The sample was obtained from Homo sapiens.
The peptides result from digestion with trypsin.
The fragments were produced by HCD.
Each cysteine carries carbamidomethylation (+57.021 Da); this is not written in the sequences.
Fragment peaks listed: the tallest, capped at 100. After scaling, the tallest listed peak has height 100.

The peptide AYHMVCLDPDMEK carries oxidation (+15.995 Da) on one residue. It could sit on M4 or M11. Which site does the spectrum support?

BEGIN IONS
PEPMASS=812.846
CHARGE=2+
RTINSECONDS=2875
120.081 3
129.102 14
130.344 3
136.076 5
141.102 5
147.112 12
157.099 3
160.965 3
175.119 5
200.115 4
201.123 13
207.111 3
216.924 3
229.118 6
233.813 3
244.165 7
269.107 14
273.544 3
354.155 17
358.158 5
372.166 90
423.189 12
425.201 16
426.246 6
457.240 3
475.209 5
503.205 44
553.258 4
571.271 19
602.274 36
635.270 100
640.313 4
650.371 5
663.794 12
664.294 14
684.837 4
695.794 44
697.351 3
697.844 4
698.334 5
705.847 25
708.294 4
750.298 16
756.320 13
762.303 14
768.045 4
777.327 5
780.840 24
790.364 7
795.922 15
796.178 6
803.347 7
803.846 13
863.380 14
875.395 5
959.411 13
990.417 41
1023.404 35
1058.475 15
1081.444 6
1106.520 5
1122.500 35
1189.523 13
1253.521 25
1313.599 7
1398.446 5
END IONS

The modification is assigned to M11: AYHMVCLDPDM[+15.9949]EK. The site that agrees with b4 at 503.205, y5 at 635.270 and b8 at 990.417 is M11 and not M4.

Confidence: almost certain
Peaks accounted for: 635.270 -> y5, 372.166 -> b3, 695.794 -> y11++, 503.205 -> b4, 990.417 -> b8, 602.274 -> b5, 1023.404 -> y8, 1253.521 -> y10, 780.840 -> parent-CH4SO++, 571.271 -> y5-CH4SO, 354.155 -> b3-H2O, 750.298 -> y6, 1058.475 -> y9-CH4SO, 269.107 -> internal HM, 762.303 -> b6, 863.380 -> y7, 664.294 -> y11-CH4SO++ 13C, 129.102 -> y1-H2O, 1189.523 -> y10-CH4SO, 803.846 -> parent-H2O++, 959.411 -> y8-CH4SO, 201.123 -> internal LD-CO, 423.189 -> y3, 663.794 -> y11-CH4SO++, 147.112 -> y1, 229.118 -> internal LD, 777.327 -> y12++, 875.395 -> b7, 475.209 -> a4, 136.076 -> Imm-Y, 207.111 -> a2